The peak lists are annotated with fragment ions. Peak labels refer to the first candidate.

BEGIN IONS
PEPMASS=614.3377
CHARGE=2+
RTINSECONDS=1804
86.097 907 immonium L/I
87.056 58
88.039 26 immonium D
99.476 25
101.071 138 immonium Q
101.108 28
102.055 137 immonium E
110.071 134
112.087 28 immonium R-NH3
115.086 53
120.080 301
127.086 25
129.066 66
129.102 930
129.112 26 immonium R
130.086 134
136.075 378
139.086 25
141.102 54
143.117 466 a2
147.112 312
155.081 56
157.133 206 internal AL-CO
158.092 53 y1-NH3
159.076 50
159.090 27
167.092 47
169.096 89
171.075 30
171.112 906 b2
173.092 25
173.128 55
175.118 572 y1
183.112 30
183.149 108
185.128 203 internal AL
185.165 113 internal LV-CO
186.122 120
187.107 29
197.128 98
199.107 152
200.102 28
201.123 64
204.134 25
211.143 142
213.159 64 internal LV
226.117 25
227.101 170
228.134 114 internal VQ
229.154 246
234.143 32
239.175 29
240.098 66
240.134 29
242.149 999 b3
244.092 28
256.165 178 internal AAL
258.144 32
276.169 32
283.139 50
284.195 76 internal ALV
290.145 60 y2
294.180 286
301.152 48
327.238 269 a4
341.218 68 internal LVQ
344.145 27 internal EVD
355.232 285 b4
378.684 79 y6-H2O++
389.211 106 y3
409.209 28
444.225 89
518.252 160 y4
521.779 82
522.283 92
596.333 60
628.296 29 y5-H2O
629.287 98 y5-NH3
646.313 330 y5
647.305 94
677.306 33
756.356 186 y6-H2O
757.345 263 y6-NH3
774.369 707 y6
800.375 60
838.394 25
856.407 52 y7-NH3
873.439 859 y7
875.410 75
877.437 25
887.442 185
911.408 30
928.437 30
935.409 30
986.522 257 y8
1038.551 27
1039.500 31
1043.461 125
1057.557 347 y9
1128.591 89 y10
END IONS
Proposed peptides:
  VAALVQQEVDR, near certain
Mods: none; Mass error: -0.9 ppm; Share of listed intensity explained: 62%; Bonds covered: 10 of 10; Protein: Malate synthase (MS, B7FYT9); Position in protein: 489-499; Species: Phaeodactylum tricornutum; Measured neutral mass: 1226.661 Da; Order not fixed by the main ion series: none
Apparently also in the isolation window: GKDQYDLDFK (2+, m/z 614.80): y1 147.112 | b2 186.122 | y2 294.180 | y3 409.209 | y6 800.375 | y7 928.437 | b8 935.409 | y8 1043.461

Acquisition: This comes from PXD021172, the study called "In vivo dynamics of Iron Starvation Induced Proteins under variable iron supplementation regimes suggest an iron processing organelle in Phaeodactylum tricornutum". Sample source (organism): Phaeodactylum tricornutum. The sample: material: cells. Digestion of the proteins employed trypsin. The experiment used Q Exactive Plus as its mass spectrometer.